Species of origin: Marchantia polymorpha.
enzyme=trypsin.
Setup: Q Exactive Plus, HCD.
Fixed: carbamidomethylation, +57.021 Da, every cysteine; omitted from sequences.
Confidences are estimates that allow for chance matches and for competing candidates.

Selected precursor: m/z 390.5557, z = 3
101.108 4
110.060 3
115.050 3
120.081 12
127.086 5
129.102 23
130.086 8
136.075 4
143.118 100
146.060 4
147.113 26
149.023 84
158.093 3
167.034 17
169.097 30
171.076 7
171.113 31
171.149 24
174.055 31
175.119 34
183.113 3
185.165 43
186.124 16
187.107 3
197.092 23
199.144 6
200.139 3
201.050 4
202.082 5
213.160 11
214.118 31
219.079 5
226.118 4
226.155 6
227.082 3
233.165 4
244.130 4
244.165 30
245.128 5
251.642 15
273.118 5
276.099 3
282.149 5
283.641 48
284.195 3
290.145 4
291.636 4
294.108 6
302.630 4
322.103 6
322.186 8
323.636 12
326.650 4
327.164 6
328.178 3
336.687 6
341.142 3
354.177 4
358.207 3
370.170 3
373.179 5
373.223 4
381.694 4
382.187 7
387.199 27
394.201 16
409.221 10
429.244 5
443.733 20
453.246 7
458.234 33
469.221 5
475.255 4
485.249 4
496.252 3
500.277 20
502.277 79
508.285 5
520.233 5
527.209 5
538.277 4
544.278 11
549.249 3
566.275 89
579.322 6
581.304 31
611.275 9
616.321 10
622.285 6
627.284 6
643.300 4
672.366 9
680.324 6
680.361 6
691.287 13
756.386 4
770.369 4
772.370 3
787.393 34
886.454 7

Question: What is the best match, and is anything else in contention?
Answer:
- AVLVDKDNAPK 99%

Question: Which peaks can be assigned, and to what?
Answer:
101.108 Imm-K
129.102 y1-18
130.086 y1-17
143.118 a2
147.113 y1
171.113 b2
226.155 y2-18
244.165 y2
284.195 b3
336.687 y6(2+)
394.201 y7(2+)
429.244 y4
443.733 y8(2+)
500.277 y9(2+)
672.366 y6
770.369 y7-17
787.393 y7
886.454 y8

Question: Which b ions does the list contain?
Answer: b2 and b3.